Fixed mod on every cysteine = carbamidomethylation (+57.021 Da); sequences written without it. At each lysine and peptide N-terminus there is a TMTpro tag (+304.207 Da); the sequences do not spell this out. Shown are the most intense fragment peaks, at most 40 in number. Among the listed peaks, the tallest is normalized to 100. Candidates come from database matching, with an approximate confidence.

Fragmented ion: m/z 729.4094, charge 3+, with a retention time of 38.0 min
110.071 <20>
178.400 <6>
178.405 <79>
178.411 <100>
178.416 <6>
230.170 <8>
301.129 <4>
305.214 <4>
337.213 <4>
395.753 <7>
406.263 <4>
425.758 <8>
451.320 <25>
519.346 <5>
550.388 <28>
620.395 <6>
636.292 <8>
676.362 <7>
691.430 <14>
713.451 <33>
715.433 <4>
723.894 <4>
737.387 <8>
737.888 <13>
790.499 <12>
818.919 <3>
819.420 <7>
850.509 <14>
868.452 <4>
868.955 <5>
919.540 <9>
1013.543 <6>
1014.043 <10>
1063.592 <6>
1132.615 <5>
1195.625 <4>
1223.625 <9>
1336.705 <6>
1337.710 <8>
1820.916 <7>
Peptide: TLTAVESGCIHYVK (prob. 99%)
Modifications: only the fixed ones; Elemental formula: C85[13C]14H162N20[15N]4O28S; Calculated monoisotopic mass: 2185.2062 Da; Matched intensity: 50%; Bond coverage: 12 of 13; From protein: Acetyl-CoA carboxylase 1 (ACACA, Q13085); Taxon: Homo sapiens; Cleavage: one end was not made by the enzyme; Order not shown by the fragments: S7-G8
Labelled peaks:
- 110.071: immonium H
- 301.129: int(HY)
- 305.214: tag ion
- 406.263: b1
- 425.758: y4(2+)
- 451.320: y1
- 519.346: b2
- 550.388: y2
- 620.395: b3
- 691.430: b4
- 713.451: y3
- 737.387: b11(2+)
- 737.888: b11(2+)+i
- 790.499: b5
- 818.919: b12(2+)
- 819.420: b12(2+)+i
- 850.509: y4
- 868.452: b13(2+)
- 868.955: b13(2+)+i
- 919.540: b6
- 1063.592: b8
- 1195.625: a9
- 1223.625: b9
- 1336.705: b10
- 1337.710: b10+i

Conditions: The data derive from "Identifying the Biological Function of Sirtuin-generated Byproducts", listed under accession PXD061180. The sample was obtained from Homo sapiens. The sample: strain: HCT116; material: cell lysate; extract: soluble fraction after 48-58 °C heat gradient; multiplexed treatments: water control, O-acetyl-ADP-ribose, ADP-ribose, nicotinamide, NAD, AMP (1 mM each). The protease here was trypsin. Instrument = Orbitrap Fusion Lumos; fragmentation = HCD.